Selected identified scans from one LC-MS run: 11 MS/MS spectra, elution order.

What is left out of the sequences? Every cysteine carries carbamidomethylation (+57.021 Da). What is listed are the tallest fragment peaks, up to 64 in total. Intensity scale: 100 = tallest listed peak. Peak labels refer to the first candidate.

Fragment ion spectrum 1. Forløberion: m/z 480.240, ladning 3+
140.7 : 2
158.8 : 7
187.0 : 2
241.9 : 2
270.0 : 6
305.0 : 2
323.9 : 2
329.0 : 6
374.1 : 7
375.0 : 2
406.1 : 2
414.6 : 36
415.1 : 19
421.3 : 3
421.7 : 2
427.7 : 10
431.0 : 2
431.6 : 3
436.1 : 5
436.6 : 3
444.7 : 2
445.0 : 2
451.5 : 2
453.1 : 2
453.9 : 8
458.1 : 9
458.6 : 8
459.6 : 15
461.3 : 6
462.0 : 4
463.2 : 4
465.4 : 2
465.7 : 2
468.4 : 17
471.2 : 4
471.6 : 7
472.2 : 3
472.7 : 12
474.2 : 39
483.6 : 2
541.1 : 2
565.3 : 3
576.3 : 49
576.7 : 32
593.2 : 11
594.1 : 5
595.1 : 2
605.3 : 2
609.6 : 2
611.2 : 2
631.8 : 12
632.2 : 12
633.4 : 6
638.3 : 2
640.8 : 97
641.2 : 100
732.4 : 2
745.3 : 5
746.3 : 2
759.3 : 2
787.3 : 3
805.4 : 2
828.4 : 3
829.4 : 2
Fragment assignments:
- y(4), 374.1
- y(9), 828.4
- y(9)²⁺, 414.6
- y(11)²⁺, 576.3
- y(12)²⁺, 641.2
- y(12)³⁺, 427.7
- y(12)-H2O²⁺, 631.8
- b(3)-H2O, 270.0
- b(5)-H2O, 593.2
- y(4) iso1, 375.0
- b(5)-H2O iso1, 594.1
- y(9) iso1, 829.4
Peptide: GTEWHPGSNVGLGK
Est. probability: 90%
Runners-up: -
Matched intensity: 39%
Protein match: Large ribosomal subunit protein bL27 (rpmA, B5ZUD9)
Observed mass: 1437.698 Da
Residues the ladder does not order: G1-T2, W4-H5, P6-V10, G11-K14

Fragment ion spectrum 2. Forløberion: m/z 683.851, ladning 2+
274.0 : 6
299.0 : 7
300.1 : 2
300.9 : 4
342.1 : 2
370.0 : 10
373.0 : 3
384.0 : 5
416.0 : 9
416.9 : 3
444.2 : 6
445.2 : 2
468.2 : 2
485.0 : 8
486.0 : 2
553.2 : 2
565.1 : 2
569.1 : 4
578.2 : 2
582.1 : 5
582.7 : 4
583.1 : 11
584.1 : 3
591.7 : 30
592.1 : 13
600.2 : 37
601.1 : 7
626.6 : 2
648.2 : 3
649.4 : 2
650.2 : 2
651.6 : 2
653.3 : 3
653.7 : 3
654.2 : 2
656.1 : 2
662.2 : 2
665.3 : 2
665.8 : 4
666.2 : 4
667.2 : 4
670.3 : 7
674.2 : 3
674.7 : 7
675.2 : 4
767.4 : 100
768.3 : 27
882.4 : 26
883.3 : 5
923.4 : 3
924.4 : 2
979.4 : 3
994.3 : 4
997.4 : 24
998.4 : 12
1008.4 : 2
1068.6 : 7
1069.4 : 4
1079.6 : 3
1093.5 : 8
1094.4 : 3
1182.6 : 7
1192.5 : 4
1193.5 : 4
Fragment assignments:
- y(2), 274.0
- y(3), 373.0
- y(4), 444.2
- y(6), 670.3
- y(7), 767.4
- y(8), 882.4
- y(9), 997.4
- y(11), 1182.6
- y(11)²⁺, 591.7
- b(3), 299.0
- b(4), 370.0
- b(5), 485.0
- b(6), 600.2
- b(9), 923.4
- b(10), 994.3
- b(11), 1093.5
- b(12), 1192.5
- y(6)-NH3, 653.3
- y(9)-H2O, 979.4
- b(5)-NH3, 468.2
- b(6)-H2O, 582.1
- b(6)-NH3, 583.1
- a(4), 342.1
- y(4) iso1, 445.2
- b(5) iso1, 486.0
- b(6)-NH3 iso1, 584.1
- b(6) iso1, 601.1
- y(7) iso1, 768.3
- y(8) iso1, 883.3
- y(9) iso1, 998.4
- b(11) iso1, 1094.4
Peptide: AINADDPPEAVVR
Est. probability: 99%
Runners-up: -
Matched intensity: 76%
Observed mass: 1365.687 Da
Residues the ladder does not order: A1-I2, P8-E9

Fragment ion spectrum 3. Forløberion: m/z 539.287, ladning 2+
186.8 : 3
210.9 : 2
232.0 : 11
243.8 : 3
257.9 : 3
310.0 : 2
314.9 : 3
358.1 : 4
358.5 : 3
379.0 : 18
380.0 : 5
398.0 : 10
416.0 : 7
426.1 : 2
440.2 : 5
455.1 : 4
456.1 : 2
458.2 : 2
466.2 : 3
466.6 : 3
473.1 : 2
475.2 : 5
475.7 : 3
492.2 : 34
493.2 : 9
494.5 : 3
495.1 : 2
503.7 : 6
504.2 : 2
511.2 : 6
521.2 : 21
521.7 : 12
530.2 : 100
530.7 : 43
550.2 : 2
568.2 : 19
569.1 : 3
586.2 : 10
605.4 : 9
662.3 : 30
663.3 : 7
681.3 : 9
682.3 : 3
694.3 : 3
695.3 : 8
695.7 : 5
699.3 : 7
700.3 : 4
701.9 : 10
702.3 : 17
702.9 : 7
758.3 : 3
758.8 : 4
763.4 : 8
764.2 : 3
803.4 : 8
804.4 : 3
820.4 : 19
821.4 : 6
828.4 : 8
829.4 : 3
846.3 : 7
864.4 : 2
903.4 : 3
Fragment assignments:
- y(2), 232.0
- y(3), 379.0
- y(4), 492.2
- y(5), 605.4
- y(6), 662.3
- y(7), 763.4
- y(8), 820.4
- y(10)²⁺, 503.7
- b(3), 257.9
- b(5), 416.0
- b(6), 473.1
- b(7), 586.2
- b(8), 699.3
- b(9), 846.3
- b(10), 903.4
- y(8)-NH3, 803.4
- b(5)-H2O, 398.0
- b(6)-H2O, 455.1
- b(7)-H2O, 568.2
- b(8)-H2O, 681.3
- b(9)-H2O, 828.4
- prec-H2O²⁺, 530.2
- y(3) iso1, 380.0
- y(4) iso1, 493.2
- b(7)-H2O iso1, 569.1
- y(6) iso1, 663.3
- b(8)-H2O iso1, 682.3
- b(8) iso1, 700.3
- y(7) iso1, 764.2
- y(8)-NH3 iso1, 804.4
- y(8) iso1, 821.4
- b(9)-H2O iso1, 829.4
Peptide: AGEGTGILFGR
Est. probability: 99%
Runners-up: -
Matched intensity: 66%
Observed mass: 1076.559 Da
Residues the ladder does not order: G2-E3

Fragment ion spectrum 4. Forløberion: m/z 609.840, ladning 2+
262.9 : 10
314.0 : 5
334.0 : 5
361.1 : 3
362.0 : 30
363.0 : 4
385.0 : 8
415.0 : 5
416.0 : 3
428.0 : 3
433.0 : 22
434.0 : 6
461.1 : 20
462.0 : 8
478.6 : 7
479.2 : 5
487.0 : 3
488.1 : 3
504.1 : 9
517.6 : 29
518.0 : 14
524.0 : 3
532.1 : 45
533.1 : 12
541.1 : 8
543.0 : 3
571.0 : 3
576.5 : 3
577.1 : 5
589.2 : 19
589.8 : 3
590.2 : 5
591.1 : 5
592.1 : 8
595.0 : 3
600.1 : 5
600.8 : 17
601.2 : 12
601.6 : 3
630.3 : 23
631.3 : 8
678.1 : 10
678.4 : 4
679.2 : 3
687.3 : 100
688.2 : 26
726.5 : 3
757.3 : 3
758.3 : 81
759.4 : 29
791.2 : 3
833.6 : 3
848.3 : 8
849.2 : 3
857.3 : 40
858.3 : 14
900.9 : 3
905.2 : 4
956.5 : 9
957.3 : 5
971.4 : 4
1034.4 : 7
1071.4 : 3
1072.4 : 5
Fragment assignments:
- y(3), 361.1
- y(6), 630.3
- y(7), 687.3
- y(8), 758.3
- y(9), 857.3
- y(10), 956.5
- y(11), 1071.4
- b(2), 262.9
- b(3), 362.0
- b(4), 461.1
- b(5), 532.1
- b(6), 589.2
- b(8), 757.3
- b(10), 971.4
- b(11), 1072.4
- a(3), 334.0
- a(4), 433.0
- a(5), 504.1
- prec-H2O²⁺, 600.8
- b(3) iso1, 363.0
- y(6) iso1, 631.3
- y(7) iso1, 688.2
- y(8) iso1, 759.4
Peptide: FDVVAGPATITK
Est. probability: 99%
Runners-up: -
Matched intensity: 67%
Observed mass: 1217.665 Da
Residues the ladder does not order: P7-A8

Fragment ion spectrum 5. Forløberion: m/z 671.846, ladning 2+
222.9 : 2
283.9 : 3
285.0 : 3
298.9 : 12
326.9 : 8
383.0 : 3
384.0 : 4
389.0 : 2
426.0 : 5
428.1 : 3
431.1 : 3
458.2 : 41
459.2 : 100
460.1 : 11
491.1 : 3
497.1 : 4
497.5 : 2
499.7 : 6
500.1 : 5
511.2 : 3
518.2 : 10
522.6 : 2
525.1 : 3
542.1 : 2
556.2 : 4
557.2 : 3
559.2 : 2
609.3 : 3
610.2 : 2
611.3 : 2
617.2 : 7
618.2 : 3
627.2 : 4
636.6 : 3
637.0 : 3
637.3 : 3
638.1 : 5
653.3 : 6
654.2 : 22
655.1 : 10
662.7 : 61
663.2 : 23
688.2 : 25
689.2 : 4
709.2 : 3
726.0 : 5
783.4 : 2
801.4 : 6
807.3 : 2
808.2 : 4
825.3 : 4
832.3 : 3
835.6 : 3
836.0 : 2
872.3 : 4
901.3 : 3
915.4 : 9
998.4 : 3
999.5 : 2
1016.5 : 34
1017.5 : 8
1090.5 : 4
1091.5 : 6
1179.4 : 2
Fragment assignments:
- y(3), 389.0
- y(4), 518.2
- y(5), 617.2
- y(6), 688.2
- y(7), 801.4
- y(8), 915.4
- y(8)²⁺, 458.2
- y(9), 1016.5
- b(2), 326.9
- b(3), 428.1
- b(4), 542.1
- b(7), 825.3
- y(7)-H2O, 783.4
- y(9)-H2O, 998.4
- b(4)-NH3, 525.1
- b(5)-H2O, 637.3
- b(5)-NH3, 638.1
- b(6)-NH3, 709.2
- b(7)-H2O, 807.3
- b(7)-NH3, 808.2
- a(2), 298.9
- a(5), 627.2
- prec-H2O²⁺, 662.7
- y(5) iso1, 618.2
- y(6) iso1, 689.2
- y(9) iso1, 1017.5
Peptide: YYTNLAVELEK
Est. probability: 99%
Runners-up: -
Matched intensity: 49%
Protein match: Pyruvate carboxylase (pyc, A0A7Y2W4M7)
Observed mass: 1341.677 Da
Residues the ladder does not order: L9-K11

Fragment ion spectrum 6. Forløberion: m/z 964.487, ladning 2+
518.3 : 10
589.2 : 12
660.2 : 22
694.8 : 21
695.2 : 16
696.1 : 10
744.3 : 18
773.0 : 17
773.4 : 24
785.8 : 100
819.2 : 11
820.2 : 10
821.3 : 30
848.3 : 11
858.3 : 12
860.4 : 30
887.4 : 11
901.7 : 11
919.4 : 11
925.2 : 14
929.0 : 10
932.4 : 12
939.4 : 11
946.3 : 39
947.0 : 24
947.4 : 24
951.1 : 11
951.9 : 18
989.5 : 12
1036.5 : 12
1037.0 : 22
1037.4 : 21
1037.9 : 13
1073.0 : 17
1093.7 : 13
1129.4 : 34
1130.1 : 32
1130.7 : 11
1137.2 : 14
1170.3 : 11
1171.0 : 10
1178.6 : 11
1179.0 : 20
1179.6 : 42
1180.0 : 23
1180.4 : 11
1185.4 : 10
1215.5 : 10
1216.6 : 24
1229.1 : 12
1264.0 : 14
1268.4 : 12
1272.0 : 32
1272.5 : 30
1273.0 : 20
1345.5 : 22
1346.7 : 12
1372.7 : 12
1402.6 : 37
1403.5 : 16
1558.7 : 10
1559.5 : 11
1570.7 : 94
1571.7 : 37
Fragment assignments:
- y(4), 518.3
- y(5), 589.2
- y(6), 660.2
- y(7), 773.4
- y(8), 860.4
- y(9), 989.5
- y(11), 1216.6
- y(12), 1345.5
- y(13), 1402.6
- y(15), 1570.7
- y(15)²⁺, 785.8
- y(16)²⁺, 821.3
- b(10), 939.4
- b(13), 1268.4
- b(8)-NH3, 695.2
- y(12) iso1, 1346.7
- y(13) iso1, 1403.5
- y(15) iso1, 1571.7
Peptide: GQTAPAGENLESIAALTER
Est. probability: 99%
Runners-up: -
Matched intensity: 40%
Observed mass: 1926.959 Da
Residues the ladder does not order: G1-T3, P5-A6, N9-L10, L16-R19

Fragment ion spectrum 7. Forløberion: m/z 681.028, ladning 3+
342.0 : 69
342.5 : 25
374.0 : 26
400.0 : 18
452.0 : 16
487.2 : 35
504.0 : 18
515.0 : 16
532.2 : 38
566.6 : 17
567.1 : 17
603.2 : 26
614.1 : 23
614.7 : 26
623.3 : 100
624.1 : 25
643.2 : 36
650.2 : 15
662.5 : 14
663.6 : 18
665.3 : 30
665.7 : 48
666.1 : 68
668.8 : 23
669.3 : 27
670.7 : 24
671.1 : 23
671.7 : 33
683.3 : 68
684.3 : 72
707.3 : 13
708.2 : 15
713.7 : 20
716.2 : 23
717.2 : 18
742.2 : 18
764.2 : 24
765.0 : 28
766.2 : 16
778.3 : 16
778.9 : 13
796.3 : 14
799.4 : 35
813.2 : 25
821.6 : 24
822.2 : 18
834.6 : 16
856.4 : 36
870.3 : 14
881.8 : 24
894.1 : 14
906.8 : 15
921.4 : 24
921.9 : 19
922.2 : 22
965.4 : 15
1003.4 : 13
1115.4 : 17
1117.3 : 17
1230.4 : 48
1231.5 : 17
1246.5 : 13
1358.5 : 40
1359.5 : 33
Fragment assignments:
- y(4), 374.0
- y(5), 487.2
- y(7), 683.3
- y(8), 796.3
- y(16)²⁺, 821.6
- b(4), 400.0
- b(5), 515.0
- b(6), 643.2
- b(11)²⁺, 566.6
- b(13), 1358.5
- b(16)²⁺, 834.6
- y(7)-H2O, 665.3
- b(13)-H2O²⁺, 670.7
- b(12)²⁺ or y(12)²⁺, 623.3
- b(13) iso1, 1359.5
Peptide: NDGLDKPGYGDLIPVLAAGR
Est. probability: 98%
Runners-up: -
Matched intensity: 29%
Observed mass: 2040.062 Da
Residues the ladder does not order: N1-L4, P7-D11, P14-V15, A17-R20

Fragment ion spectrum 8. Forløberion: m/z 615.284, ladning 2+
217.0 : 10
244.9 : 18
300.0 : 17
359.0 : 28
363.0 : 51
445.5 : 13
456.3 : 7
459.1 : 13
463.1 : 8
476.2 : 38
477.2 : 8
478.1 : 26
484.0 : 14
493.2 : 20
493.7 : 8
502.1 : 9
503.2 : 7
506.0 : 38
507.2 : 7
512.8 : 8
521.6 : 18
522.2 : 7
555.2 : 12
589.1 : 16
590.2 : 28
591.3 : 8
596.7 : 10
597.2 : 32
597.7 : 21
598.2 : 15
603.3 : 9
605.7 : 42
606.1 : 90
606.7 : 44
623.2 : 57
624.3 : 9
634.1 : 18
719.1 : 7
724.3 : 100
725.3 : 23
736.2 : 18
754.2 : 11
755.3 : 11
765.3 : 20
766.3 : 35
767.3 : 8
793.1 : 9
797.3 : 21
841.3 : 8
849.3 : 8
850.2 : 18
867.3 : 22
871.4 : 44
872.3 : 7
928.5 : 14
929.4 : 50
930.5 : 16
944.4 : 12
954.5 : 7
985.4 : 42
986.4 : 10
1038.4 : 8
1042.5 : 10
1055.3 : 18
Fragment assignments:
- y(3), 363.0
- y(4), 476.2
- y(5), 623.2
- y(6), 724.3
- y(7), 871.4
- y(8), 985.4
- y(8)²⁺, 493.2
- b(2), 244.9
- b(3), 359.0
- b(4), 506.0
- b(6), 754.2
- b(7), 867.3
- b(9), 1055.3
- y(4)-NH3, 459.1
- b(5)-H2O, 589.1
- b(5)-NH3, 590.2
- b(6)-H2O, 736.2
- b(7)-H2O, 849.3
- b(7)-NH3, 850.2
- b(9)-NH3, 1038.4
- a(2), 217.0
- a(4), 478.1
- prec-H2O²⁺, 606.1
- y(4) iso1, 477.2
- b(4) iso1, 507.2
- b(5)-NH3 iso1, 591.3
- y(5) iso1, 624.3
- y(6) iso1, 725.3
- y(7) iso1, 872.3
- y(8) iso1, 986.4
Peptide: DENFTFLGMR
Est. probability: 99%
Runners-up: -
Matched intensity: 59%
Observed mass: 1228.553 Da
Residues the ladder does not order: D1-E2, G8-M9

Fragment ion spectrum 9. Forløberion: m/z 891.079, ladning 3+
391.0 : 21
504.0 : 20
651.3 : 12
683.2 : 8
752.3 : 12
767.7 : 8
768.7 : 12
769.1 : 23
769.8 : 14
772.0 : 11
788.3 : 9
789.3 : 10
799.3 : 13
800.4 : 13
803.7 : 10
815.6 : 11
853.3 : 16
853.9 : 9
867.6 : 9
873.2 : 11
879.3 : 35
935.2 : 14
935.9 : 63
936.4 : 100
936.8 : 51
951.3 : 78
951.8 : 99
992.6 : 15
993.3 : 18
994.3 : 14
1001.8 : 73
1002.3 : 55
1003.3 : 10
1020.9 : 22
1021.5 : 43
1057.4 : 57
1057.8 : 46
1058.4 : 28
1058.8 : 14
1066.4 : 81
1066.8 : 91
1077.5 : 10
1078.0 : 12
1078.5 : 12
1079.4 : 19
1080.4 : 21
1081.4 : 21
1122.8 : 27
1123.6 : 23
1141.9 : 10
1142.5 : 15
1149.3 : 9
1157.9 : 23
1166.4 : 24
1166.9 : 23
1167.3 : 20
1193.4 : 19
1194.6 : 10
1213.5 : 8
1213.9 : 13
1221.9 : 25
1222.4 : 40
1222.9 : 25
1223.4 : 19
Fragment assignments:
- y(3), 391.0
- y(5), 651.3
- y(8), 936.4
- y(13)²⁺, 767.7
- y(15)²⁺, 853.3
- y(17)²⁺, 951.8
- y(18)²⁺, 1001.8
- y(19)²⁺, 1066.8
- y(21)²⁺, 1166.9
Peptide: EPISLETPVGDEEDSHLGDFIEDK
Est. probability: 99%
Runners-up: -
Matched intensity: 26%
Observed mass: 2670.215 Da
Residues the ladder does not order: E1-I3, S4-L5, P8-V9, G10-D11, E12-H16, L17-D19, F20-I21, E22-K24

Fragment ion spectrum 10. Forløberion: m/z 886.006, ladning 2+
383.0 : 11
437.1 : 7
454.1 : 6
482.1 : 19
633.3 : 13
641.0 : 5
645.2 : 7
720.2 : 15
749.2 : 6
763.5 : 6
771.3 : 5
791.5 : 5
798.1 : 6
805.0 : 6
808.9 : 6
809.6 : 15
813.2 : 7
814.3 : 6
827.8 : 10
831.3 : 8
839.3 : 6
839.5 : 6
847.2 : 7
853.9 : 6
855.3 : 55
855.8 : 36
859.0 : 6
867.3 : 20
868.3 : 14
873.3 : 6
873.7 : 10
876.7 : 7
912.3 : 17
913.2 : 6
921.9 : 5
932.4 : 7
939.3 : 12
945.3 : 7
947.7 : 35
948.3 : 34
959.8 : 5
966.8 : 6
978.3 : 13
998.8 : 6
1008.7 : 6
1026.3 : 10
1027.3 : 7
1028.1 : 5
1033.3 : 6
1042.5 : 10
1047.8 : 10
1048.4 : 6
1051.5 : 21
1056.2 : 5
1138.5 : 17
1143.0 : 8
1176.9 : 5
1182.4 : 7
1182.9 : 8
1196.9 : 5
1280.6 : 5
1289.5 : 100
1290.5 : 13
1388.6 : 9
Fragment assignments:
- y(5), 633.3
- y(6), 720.2
- y(8), 932.4
- y(11), 1289.5
- y(11)²⁺, 645.2
- y(12), 1388.6
- b(4), 383.0
- b(5), 482.1
- b(8), 839.3
- b(10), 1051.5
- b(11), 1138.5
- a(5), 454.1
- y(11) iso1, 1290.5
Peptide: GLVLVPEMVISPLFEK
Est. probability: 90%
Runners-up: -
Matched intensity: 32%
Observed mass: 1769.997 Da
Residues the ladder does not order: G1-L4, P6-M8, V9-I10, P12-K16

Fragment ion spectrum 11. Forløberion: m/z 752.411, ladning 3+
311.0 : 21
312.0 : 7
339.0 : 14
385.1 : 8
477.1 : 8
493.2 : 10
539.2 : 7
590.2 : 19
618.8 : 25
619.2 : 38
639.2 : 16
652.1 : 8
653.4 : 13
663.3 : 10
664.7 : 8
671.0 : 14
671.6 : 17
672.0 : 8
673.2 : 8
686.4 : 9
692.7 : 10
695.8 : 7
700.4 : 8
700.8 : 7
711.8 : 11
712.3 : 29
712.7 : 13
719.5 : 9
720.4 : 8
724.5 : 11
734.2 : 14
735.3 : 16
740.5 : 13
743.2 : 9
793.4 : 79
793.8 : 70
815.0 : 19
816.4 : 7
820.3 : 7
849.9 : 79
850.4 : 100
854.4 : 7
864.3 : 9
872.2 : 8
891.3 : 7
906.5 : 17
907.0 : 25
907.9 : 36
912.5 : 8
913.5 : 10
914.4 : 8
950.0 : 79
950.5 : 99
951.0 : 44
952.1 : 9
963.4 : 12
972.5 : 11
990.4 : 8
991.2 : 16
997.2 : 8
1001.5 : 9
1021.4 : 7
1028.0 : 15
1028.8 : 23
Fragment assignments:
- y(12)²⁺, 619.2
- y(13)²⁺, 712.3
- y(14)²⁺, 793.4
- y(15)²⁺, 850.4
- y(16)²⁺, 907.0
- y(17)²⁺, 950.5
- y(19)²⁺, 1028.0
- b(13)²⁺, 692.7
- b(14)²⁺, 743.2
- y(8)-H2O, 854.4
- b(9)-H2O, 1001.5
Peptide: EAGVSIIYWGGLHTEAGLIIR
Est. probability: 99%
Runners-up: -
Matched intensity: 33%
Observed mass: 2254.211 Da
Residues the ladder does not order: E1-A2, G3-V4, G10-H13, E15-R21

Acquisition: The sample is from Rhizobium cf. leguminosarum. Sample conditions: material: whole cell lysate; treatment: sulfoquinovose. Proteins were subjected to digestion with trypsin. Fragmentation by CID; spectra measured on LTQ Orbitrap Elite. Low-resolution MS/MS; allow 0.5 m/z on fragment masses.